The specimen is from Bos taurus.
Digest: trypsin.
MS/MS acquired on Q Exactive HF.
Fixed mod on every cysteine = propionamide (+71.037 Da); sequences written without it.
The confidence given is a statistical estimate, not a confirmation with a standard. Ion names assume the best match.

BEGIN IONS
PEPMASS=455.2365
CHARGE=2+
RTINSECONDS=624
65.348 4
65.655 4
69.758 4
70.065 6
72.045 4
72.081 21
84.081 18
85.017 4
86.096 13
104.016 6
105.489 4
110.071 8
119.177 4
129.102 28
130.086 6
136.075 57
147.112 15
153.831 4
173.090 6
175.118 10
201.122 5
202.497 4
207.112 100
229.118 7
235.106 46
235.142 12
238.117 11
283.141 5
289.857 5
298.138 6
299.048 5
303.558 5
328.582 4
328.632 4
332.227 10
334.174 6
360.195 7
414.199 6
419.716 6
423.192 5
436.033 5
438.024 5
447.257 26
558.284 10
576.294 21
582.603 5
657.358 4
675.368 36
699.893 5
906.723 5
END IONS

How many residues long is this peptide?
A total of 8 residues.

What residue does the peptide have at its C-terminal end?
K = lysine.

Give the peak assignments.
147.112 -> y1 | 332.227 -> y3 | 447.257 -> y4 | 576.294 -> y5 | 675.368 -> y6 | 419.716 -> y7 2+ | 235.106 -> b2 | 334.174 -> b3 | 129.102 -> y1-H2O | 130.086 -> y1-NH3 | 558.284 -> y5-H2O | 657.358 -> y6-H2O | 207.112 -> a2 | 201.122 -> int. VE-CO | 229.118 -> int. VE | 72.081 -> immonium V | 84.081 -> immonium K-NH3 | 136.075 -> immonium Y

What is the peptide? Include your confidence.
AYVEN(+0.98)GKK (99%)

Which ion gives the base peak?
mz=207.112; ion=a2; description=the first 2 residues (AY), charge 1+, minus CO

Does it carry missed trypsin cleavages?
Yes: after K7 (1 in all).

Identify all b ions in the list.
b2 and b3.

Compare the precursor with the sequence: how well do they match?
The theoretical value, m/z 455.2375, yields a relative error of -2.1 ppm.